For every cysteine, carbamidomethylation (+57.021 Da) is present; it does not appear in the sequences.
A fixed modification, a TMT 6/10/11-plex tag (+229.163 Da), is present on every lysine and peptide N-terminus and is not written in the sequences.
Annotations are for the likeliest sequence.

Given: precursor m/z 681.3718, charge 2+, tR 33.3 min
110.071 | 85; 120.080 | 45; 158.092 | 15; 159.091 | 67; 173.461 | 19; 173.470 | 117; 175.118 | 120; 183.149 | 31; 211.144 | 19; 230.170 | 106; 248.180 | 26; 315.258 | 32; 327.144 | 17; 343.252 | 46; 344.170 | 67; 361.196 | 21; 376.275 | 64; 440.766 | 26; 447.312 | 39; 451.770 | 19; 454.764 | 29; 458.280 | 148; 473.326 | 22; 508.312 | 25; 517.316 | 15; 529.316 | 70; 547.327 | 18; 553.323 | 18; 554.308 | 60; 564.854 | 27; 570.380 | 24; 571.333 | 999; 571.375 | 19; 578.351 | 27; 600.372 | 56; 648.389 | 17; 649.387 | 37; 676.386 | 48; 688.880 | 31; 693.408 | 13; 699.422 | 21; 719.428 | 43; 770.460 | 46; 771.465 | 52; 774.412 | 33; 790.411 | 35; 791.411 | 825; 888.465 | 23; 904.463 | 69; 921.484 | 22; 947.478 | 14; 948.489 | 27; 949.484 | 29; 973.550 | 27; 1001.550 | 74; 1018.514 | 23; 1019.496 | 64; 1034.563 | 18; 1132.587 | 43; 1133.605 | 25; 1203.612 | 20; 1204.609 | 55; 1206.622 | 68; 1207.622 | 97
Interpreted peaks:
* 571.333 = y4
* 791.411 = b5
* 458.280 = b2
* 175.118 = y1
* 230.170 = whole tag
* 1001.550 = b7
* 529.316 = b3
* 904.463 = y7
* 159.091 = W immonium
* 344.170 = y2-NH3
* 1019.496 = y8
* 554.308 = y4-NH3
* 676.386 = b4
* 343.252 = b1
* 120.080 = F immonium
* 315.258 = a1
* 183.149 = internal PL-CO
* 973.550 = a7
* 888.465 = b6
* 361.196 = y2
* 211.144 = internal PL
* 553.323 = y4-H2O
* 648.389 = a4
* 158.092 = y1-NH3
Putative peptide: LDAFDPLWR 0.99
Precursor error: -3.8 ppm; Share of listed intensity explained: 68%; Bond coverage: 8 of 8; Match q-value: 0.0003; Source protein: Putative wiskott-aldrich syndrome protein (CTHT_0012580, G0S173)

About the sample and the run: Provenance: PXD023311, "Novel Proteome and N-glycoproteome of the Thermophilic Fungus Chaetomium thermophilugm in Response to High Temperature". The origin of the sample is Thermochaetoides thermophila. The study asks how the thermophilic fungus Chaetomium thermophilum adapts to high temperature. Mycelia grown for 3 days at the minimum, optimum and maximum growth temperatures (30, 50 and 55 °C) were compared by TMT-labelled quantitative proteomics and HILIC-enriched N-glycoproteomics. Experimental condition: strain: CGMCC 3.17990; material: mycelium; medium: CCM medium; time: 3 days growth; temperature: 30, 50 and 55 °C mixed in one TMT set; fraction: 12. Proteolysis: trypsin. Instrument and fragmentation method: Q Exactive Plus, HCD.